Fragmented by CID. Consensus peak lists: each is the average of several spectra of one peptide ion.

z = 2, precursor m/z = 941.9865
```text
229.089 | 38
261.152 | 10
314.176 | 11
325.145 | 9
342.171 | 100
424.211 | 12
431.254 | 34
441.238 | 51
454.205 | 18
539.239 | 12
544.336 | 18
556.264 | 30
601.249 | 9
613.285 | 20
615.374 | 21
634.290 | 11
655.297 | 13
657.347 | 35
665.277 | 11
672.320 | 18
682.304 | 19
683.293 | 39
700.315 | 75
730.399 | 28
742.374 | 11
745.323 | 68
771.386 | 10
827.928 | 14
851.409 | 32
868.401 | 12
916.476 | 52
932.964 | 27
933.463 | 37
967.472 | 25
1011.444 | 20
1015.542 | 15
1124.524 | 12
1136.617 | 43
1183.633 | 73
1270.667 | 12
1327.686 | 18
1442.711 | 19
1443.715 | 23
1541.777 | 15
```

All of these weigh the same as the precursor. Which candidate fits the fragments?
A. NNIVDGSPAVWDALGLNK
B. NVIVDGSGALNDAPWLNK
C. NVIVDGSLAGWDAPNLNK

Best fit: A
Matched b and y ions by option: 22 for A, 3 for B and 2 for C.

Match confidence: 99%
Fragment assignments: 261.15 y2, 431.25 y4, 544.34 y5, 615.37 y6, 730.40 y7, 916.48 y8, 1015.54 y9, 1183.63 y11, 1270.67 y12, 1327.69 y13, 1442.71 y14, 1541.78 y15, 771.39 y15(2+), 827.93 y16(2+), 229.09 b2, 342.17 b3, 441.24 b4, 556.26 b5, 613.29 b6, 700.32 b7, 868.40 b9, 967.47 b10, 325.15 b3-NH3, 424.21 b4-NH3, 539.24 b5-NH3, 682.30 b7-H2O, 683.29 b7-NH3, 314.18 a3, 672.32 a7, 932.96 parent-H2O(2+), 933.46 parent-NH3(2+), 1443.72 y14 iso1